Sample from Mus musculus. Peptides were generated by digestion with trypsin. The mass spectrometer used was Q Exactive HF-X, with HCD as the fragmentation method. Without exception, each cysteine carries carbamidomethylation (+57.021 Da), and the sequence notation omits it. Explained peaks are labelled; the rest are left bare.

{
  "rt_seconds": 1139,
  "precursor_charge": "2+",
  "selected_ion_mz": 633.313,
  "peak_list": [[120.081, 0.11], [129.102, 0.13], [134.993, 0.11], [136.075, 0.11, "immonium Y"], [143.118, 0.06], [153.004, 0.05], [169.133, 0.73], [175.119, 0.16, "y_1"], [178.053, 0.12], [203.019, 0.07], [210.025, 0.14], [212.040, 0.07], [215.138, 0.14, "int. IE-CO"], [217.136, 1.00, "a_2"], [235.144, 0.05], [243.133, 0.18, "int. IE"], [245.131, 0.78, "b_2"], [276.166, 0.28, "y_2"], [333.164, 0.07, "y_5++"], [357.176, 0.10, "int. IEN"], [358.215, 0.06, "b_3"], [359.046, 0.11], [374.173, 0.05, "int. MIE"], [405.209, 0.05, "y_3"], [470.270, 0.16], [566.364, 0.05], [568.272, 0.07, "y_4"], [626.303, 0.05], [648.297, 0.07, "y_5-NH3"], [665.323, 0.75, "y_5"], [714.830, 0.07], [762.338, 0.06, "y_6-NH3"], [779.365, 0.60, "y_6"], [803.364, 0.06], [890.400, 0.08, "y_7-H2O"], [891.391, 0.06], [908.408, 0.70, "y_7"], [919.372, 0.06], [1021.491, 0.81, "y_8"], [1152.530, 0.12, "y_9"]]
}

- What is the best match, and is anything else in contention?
  LMIENPYETR
Confidence: 99%